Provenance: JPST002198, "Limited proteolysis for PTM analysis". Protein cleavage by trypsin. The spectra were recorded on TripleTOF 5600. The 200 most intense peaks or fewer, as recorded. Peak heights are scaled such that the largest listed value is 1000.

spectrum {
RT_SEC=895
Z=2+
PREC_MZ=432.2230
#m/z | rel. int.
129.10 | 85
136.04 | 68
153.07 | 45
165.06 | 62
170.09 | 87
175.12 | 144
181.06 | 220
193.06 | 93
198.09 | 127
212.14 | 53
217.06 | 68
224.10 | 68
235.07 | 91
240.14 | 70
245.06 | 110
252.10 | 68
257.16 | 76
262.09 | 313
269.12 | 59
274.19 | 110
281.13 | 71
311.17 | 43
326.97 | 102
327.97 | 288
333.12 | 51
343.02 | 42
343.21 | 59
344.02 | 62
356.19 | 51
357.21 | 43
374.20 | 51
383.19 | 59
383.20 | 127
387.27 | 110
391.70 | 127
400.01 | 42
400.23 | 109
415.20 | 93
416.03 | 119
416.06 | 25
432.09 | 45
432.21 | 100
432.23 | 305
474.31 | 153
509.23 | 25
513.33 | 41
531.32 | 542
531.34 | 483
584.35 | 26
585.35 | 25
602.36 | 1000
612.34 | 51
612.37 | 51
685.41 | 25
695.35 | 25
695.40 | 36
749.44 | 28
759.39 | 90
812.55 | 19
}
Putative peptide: NM[Oxidation]AGSLVR
Match probability: 99%
PTMs: oxidation on M2; Elemental formula: C34H62N12O12S; Error: -1.9 ppm; From protein: Large ribosomal subunit protein bL17 (rplQ, P0AG46); Protein positions: 23-30; Organism: Escherichia coli; Measured neutral mass: 862.431 Da; Order taken from the database: N1-M2
Ion assignments: y1 (175.12); b2-CH4SO (198.09); b2-NH3 (245.06); y2-NH3 (257.16); b2 (262.09); b3-CH4SO (269.12); y2 (274.19); b3 (333.12); y3 (387.27); y4 (474.31); y5 (531.32); y6-H2O (584.35); y6 (602.36)